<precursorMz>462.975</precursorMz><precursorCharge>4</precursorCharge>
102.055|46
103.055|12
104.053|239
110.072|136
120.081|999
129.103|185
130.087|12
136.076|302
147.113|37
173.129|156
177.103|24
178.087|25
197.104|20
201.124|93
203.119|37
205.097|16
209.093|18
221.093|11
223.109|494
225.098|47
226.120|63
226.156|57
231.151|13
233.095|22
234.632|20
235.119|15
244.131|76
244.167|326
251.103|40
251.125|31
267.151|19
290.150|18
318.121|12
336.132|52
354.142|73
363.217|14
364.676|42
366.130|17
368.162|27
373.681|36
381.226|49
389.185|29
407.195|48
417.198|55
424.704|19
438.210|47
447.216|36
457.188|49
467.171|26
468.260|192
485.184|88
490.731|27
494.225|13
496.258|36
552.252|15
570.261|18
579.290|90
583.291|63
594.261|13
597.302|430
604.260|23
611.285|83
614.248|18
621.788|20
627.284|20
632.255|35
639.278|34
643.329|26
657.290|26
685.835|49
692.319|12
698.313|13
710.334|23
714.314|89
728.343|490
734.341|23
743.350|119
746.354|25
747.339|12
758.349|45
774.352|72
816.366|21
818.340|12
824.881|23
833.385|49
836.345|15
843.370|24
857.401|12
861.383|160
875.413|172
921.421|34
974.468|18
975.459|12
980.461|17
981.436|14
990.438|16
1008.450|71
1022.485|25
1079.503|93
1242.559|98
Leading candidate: ISYDKYGFFMESHPK - 99%
PTMs: none | Elemental formula: C87H121N19O24S | Theoretical neutral mass: 1847.8553 Da | Matched intensity: 80% | Cleavages seen: 13 of 14 | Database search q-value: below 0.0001 | From protein: Disulfide reductase (C3Y92_00565, A0A4P6HJ47) | Protein positions: 510-524
What each peak is: [(102.055, "E immonium"), (104.053, "M immonium"), (110.072, "H immonium"), (120.081, "F immonium"), (129.103, "y1-H2O"), (130.087, "y1-NH3"), (136.076, "Y immonium"), (147.113, "y1"), (173.129, "a2"), (177.103, "GF-CO internal"), (197.104, "SH-CO internal"), (201.124, "b2"), (205.097, "GF internal"), (221.093, "YG internal"), (223.109, "SY-CO internal"), (225.098, "SH internal"), (226.120, "y4-NH3++"), (226.156, "y2-H2O"), (233.095, "SY-H2O internal"), (234.632, "y4++"), (235.119, "HP internal"), (244.131, "DK internal"), (244.167, "y2"), (251.103, "SY internal"), (290.150, "y5-H2O++"), (336.132, "ESH-H2O internal"), (354.142, "ESH internal"), (363.217, "y3-H2O"), (364.676, "y6++"), (366.130, "SYD internal"), (368.162, "YGF internal"), (381.226, "y3"), (407.195, "YDK internal"), (438.210, "y7++"), (468.260, "y4"), (485.184, "MESH internal"), (494.225, "SYDK internal"), (496.258, "KYGF internal"), (570.261, "YDKY internal"), (579.290, "y5-H2O"), (597.302, "y5"), (621.788, "y10++"), (685.835, "y11++"), (710.334, "y6-H2O"), (728.343, "y6"), (734.341, "y12-H2O++"), (743.350, "y12++"), (816.366, "y13-NH3++"), (824.881, "y13++"), (843.370, "b14-NH3++"), (857.401, "y7-H2O"), (875.413, "y7"), (974.468, "b8"), (1022.485, "y8"), (1079.503, "y9"), (1242.559, "y10")]

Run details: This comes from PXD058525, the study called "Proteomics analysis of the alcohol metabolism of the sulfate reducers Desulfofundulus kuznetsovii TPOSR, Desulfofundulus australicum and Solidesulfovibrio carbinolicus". Recorded for this sample: material: cells; genotype: wild type; treatment: electron donor: methanol; dose: 20 mM; medium: sulfate basal medium with cobalt and vitamin B12; time: mid-exponential phase. Protein cleavage by trypsin. Measured on Orbitrap Exploris 480 (HCD).